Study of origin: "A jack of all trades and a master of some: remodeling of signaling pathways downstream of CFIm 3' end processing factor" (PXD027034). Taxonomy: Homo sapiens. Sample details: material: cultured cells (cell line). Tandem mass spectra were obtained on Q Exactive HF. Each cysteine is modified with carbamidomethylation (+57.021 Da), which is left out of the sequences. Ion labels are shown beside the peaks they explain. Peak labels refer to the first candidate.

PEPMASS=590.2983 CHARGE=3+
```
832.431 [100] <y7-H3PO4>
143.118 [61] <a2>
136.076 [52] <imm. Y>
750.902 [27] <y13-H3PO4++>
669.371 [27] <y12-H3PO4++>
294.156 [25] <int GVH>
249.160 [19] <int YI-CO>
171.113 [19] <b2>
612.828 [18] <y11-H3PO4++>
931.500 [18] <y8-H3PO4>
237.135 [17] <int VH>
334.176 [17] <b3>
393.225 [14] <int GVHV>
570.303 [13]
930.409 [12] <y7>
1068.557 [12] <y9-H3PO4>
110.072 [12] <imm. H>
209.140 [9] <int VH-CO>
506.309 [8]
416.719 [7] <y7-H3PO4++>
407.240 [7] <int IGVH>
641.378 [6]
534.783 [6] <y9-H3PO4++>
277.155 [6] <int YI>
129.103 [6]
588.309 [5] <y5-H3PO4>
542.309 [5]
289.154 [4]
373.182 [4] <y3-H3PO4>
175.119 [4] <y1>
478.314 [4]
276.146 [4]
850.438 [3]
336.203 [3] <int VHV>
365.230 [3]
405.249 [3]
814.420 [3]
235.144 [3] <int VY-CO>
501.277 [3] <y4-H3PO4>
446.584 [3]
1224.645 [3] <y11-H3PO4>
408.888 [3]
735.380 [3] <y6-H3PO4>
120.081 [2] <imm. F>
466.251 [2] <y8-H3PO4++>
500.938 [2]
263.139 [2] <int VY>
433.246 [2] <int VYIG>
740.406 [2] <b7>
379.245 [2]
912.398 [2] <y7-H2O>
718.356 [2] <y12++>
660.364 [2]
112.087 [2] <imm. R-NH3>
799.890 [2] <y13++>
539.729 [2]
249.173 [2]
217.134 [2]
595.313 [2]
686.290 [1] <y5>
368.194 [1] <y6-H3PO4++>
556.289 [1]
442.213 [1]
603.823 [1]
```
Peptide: AVYIGVHVPFSKES[Phospho]R, probability 90%; alternatively AVYIGVHVPFS[Phospho]KESR, probability 5%
Modified residues: phosphorylation on S14; Chemical formula: C78H122N21O24P; Theoretical neutral mass: 1767.8709 Da; Matched intensity: 86%; Protein match: Sodium bicarbonate cotransporter 3 (SLC4A7, Q9Y6M7); Order not fixed by the main ion series: A1-V2, I4-H7, P9-F10, S11-S14